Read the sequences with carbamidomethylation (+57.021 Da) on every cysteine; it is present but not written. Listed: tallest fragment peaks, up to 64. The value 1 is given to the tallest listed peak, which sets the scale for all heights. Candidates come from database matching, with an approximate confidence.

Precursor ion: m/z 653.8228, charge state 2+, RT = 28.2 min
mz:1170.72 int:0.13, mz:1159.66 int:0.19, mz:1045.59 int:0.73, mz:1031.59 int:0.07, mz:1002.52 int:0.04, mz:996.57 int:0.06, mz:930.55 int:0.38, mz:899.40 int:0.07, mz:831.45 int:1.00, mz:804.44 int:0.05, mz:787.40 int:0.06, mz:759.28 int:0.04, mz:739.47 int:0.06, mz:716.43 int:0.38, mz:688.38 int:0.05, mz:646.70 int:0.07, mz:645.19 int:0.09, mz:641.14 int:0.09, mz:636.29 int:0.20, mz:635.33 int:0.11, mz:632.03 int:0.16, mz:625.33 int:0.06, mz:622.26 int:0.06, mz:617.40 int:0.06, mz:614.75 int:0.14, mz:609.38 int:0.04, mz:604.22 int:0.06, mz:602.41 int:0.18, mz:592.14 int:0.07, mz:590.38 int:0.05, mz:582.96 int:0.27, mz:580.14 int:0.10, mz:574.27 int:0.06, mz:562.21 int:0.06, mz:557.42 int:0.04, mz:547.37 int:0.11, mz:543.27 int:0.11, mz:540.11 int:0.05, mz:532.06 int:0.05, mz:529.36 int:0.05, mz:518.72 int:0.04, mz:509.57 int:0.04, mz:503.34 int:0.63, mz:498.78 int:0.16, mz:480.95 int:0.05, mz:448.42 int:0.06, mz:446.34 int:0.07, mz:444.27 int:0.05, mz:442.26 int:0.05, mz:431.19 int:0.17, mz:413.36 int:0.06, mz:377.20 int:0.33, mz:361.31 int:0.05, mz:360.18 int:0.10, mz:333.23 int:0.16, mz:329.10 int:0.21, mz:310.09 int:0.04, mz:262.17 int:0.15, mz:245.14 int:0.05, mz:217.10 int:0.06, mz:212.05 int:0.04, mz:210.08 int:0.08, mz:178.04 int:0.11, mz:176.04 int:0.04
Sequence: FNDVDNVGITGR
Reliability: 99%
Mods: none | Calculated mass: 1305.6313 Da | Error: -0.2 ppm | Explained intensity: 55% | Bonds covered: 9 of 11 | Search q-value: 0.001
Interpreted peaks: {"b2-17": 245.14, "b2": 262.17, "y3": 333.23, "b3-17": 360.18, "b3": 377.20, "y4": 446.34, "y5": 503.34, "b5-17": 574.27, "y6": 602.41, "precursor-18(2+)": 645.19, "b6-17": 688.38, "y7": 716.43, "b7-17": 787.40, "b7": 804.44, "y8": 831.45, "y9": 930.55, "y10": 1045.59, "y11": 1159.66}

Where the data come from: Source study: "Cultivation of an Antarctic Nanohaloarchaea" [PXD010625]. Experimental condition: run type: fraction series; organism: Candidatus Nanohaloarchaeum antarcticus with Halorubrum lacusprofundi (enrichment co-culture); material: cells (whole cell protein extract); extract: SDS-PAGE gel slice, in-gel trypsin digest; fraction: gel slice above 315 kDa. Proteins were proteolysed with trypsin. Instrument = Orbitrap Fusion Lumos. The fragment scans are low resolution (about ±0.5 m/z).